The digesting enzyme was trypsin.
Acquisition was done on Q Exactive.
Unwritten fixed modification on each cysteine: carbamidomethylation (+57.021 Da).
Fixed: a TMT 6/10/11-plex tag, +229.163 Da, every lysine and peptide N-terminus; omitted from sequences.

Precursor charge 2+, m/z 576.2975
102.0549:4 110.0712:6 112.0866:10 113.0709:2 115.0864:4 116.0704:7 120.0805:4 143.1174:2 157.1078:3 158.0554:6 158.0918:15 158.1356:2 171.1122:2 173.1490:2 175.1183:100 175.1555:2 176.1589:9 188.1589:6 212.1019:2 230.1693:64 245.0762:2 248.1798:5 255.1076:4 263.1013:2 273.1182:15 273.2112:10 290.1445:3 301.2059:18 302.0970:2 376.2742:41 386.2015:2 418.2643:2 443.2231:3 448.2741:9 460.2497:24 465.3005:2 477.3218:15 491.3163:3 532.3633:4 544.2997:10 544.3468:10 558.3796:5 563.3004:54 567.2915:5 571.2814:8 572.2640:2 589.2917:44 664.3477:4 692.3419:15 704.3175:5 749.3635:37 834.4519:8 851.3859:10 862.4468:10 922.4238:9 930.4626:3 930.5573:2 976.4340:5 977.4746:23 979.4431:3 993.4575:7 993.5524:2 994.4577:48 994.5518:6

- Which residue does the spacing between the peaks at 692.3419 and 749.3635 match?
  The gap equals 57.0216 and corresponds to glycine (G), which has a residue mass of 57.0215.

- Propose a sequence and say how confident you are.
  AFDEGLDR (firm, 99%)

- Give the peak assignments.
  y1 = 175.12, y2 = 290.14, y4 = 460.25, y5 = 589.29, y6 = 704.32, y7 = 851.39, b1 = 301.21, b2 = 448.27, b3 = 563.30, b4 = 692.34, b5 = 749.36, b6 = 862.45, b7 = 977.47, y1-H2O = 157.11, y1-NH3 = 158.09, y2-NH3 = 273.12, y3-NH3 = 386.20, y4-NH3 = 443.22, y5-H2O = 571.28, y5-NH3 = 572.26, a1 = 273.21, a4 = 664.35, a6 = 834.45, precursor-H2O++ = 567.29, int. GL-CO = 143.12, int. GL = 171.11, int. DE = 245.08, int. FD = 263.10, int. DEG = 302.10, Imm-E = 102.05, Imm-R-NH3 = 112.09, Imm-F = 120.08, whole tag = 230.17

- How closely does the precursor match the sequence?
  The m/z calculates to 576.2983, so the error is -1.5 ppm.